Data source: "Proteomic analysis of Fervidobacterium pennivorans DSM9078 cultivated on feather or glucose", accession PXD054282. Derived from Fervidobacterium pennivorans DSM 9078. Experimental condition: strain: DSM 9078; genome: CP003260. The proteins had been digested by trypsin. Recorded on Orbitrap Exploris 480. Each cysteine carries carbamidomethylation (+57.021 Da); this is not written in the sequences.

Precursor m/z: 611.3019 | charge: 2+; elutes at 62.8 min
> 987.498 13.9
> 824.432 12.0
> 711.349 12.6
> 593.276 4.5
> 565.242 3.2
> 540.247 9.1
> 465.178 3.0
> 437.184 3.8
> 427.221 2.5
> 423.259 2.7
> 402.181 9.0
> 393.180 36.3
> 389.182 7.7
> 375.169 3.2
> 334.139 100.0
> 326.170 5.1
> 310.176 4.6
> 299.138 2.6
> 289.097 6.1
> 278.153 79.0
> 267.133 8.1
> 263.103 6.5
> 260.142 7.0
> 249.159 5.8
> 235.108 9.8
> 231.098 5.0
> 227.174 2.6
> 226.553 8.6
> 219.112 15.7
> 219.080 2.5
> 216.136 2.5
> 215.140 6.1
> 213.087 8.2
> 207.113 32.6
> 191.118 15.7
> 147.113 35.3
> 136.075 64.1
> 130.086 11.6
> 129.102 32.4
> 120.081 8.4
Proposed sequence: AYYLCQLYK [99%]
Mass error: -0.6 ppm
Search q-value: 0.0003
Measured neutral mass: 1220.589 Da
Stretches of unproven order: A1-Y2, C5-Q6
Peak identities: [(136.075, "immonium Y"), (147.113, "y1"), (207.113, "a2"), (129.102, "y1-18"), (987.498, "y7"), (711.349, "y5"), (824.432, "y6"), (130.086, "y1-17"), (235.108, "b2"), (402.181, "int LCQ"), (310.176, "y2"), (437.184, "int YLC"), (565.242, "int YLCQ"), (423.259, "y3")]